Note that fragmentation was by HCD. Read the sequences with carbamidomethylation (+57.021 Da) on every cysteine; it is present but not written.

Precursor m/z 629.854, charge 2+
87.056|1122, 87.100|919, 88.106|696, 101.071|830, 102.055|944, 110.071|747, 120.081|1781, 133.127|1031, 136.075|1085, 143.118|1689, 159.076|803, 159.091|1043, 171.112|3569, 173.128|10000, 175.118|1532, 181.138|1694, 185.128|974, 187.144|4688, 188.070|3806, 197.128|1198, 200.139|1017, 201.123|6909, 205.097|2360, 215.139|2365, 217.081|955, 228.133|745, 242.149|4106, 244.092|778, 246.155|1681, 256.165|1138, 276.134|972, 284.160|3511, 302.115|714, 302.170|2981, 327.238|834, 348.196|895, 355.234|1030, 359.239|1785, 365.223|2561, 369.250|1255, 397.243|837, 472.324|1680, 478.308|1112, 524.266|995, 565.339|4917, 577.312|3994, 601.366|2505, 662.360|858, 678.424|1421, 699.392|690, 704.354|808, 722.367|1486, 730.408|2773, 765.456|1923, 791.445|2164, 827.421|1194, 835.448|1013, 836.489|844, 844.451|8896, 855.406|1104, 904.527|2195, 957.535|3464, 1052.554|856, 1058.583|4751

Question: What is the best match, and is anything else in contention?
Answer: SLTLNEEILAR, 0.99

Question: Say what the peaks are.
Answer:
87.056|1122 [immonium N], 87.100|919 [n/a], 88.106|696 [n/a], 101.071|830 [n/a], 102.055|944 [immonium E], 110.071|747 [n/a], 120.081|1781 [n/a], 133.127|1031 [n/a], 136.075|1085 [n/a], 143.118|1689 [n/a], 159.076|803 [n/a], 159.091|1043 [n/a], 171.112|3569 [n/a], 173.128|10000 [a2], 175.118|1532 [y1], 181.138|1694 [n/a], 185.128|974 [internal-LA], 187.144|4688 [internal-LT-CO], 188.070|3806 [n/a], 197.128|1198 [internal-LT-H2O], 200.139|1017 [internal-LN-CO], 201.123|6909 [b2], 205.097|2360 [n/a], 215.139|2365 [internal-LT], 217.081|955 [n/a], 228.133|745 [internal-LN], 242.149|4106 [n/a], 244.092|778 [internal-NE], 246.155|1681 [y2], 256.165|1138 [n/a], 276.134|972 [n/a], 284.160|3511 [b3-H2O], 302.115|714 [n/a], 302.170|2981 [b3], 327.238|834 [n/a], 348.196|895 [n/a], 355.234|1030 [n/a], 359.239|1785 [y3], 365.223|2561 [n/a], 369.250|1255 [n/a], 397.243|837 [b4-H2O], 472.324|1680 [y4], 478.308|1112 [n/a], 524.266|995 [n/a], 565.339|4917 [n/a], 577.312|3994 [n/a], 601.366|2505 [y5], 662.360|858 [n/a], 678.424|1421 [n/a], 699.392|690 [n/a], 704.354|808 [n/a], 722.367|1486 [n/a], 730.408|2773 [y6], 765.456|1923 [n/a], 791.445|2164 [n/a], 827.421|1194 [y7-NH3], 835.448|1013 [n/a], 836.489|844 [n/a], 844.451|8896 [y7], 855.406|1104 [n/a], 904.527|2195 [n/a], 957.535|3464 [y8], 1052.554|856 [n/a], 1058.583|4751 [y9]

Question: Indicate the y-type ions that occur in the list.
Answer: y1, y2, y3, y4, y5, y6, y7, y8 and y9.